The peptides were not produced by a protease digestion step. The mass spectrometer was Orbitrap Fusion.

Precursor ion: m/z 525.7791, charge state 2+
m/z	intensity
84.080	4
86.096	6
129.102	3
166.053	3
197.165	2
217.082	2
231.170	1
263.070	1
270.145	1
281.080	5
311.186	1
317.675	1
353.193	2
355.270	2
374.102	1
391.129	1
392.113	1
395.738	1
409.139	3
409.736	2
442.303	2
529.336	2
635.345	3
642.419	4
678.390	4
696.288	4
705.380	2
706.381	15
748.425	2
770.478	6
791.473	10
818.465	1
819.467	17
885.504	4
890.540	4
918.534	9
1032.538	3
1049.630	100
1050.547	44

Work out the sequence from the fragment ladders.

Since the precursor at m/z 525.7791 has charge 2+, its neutral mass is 1049.544 Da.

y series read C-terminus first; origin at water plus a proton (19.018):
y1 166.053: +147.035 = M(+15.99)
y2 281.080: +115.027 = D
y3 409.139: +128.059 = Q
y? 696.288: +287.149 = a gap that may be M + R (this step gives no order)
Interval from the last y ion to the full peptide (MH+): 354.26 = a gap, not read here

b series | from N-terminus | start H+ (1.007):
b? 355.270: +354.263 = a gap, not read here
b? 442.303: +87.033 = S
b? 529.336: +87.033 = S
b? 642.419: +113.083 = L/I
b? 770.478: +128.059 = Q
b? 885.504: +115.026 = D
Final b -> MH+ less water: 147.04 = M(+15.99)

Reading, N- to C-terminus: (354.263 Da)SSLQDM[Oxidation] (unresolved stretches are given as masses). L is written for L/I.

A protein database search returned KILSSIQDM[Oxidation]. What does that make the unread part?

354.263 = KIL (calculated 354.263)
Peptide mass: 1049.543 Da (calculated).

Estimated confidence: near certain
Identified fragments:
1050.547	precursor
770.478	b7
86.096	imm. L/I
281.080	y2
84.080	imm. K-NH3
642.419	b6
696.288	y6
885.504	b8
166.053	y1
409.139	y3
355.270	b3
529.336	b5
442.303	b4
217.082	y2-CH4SO
392.113	y3-NH3
391.129	y3-H2O
263.070	y2-H2O